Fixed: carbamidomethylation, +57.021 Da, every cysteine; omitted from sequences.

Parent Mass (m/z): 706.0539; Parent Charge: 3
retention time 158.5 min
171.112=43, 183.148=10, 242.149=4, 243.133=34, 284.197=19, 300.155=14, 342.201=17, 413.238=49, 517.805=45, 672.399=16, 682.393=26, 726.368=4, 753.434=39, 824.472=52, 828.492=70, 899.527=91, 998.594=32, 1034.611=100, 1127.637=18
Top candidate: LGEQGALLDGQPLAASGHLIR
Probability: 90%
Elemental formula: C92H154N28O29
Mass error: -1.8 ppm
Bond coverage: 6 of 20
Residues whose order the peaks leave open: L1-G2, Q4-Q11, P12-L13, S16-R21
Peak labels:
171.112=43 = b2, 183.148=10 = ?, 242.149=4 = int(GAL), 243.133=34 = ?, 284.197=19 = ?, 300.155=14 = b3, 342.201=17 = int(LLD), 413.238=49 = int(ALLD), 517.805=45 = y10++, 672.399=16 = ?, 682.393=26 = y6, 726.368=4 = ?, 753.434=39 = y7, 824.472=52 = y8, 828.492=70 = ?, 899.527=91 = ?, 998.594=32 = ?, 1034.611=100 = y10, 1127.637=18 = ?

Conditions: The sample originates from Pseudomonas putida KT2440. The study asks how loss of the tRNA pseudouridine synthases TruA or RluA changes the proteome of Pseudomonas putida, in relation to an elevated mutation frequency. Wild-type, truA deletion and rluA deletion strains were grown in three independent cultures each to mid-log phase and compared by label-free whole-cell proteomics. Sample conditions: strain: PaW85 (KT2440 isogenic); material: whole cells; genotype: wild type; medium: M9 glucose + casamino acids; time: mid-log phase. Protease for the digest: trypsin. Instrument = LTQ Orbitrap XL.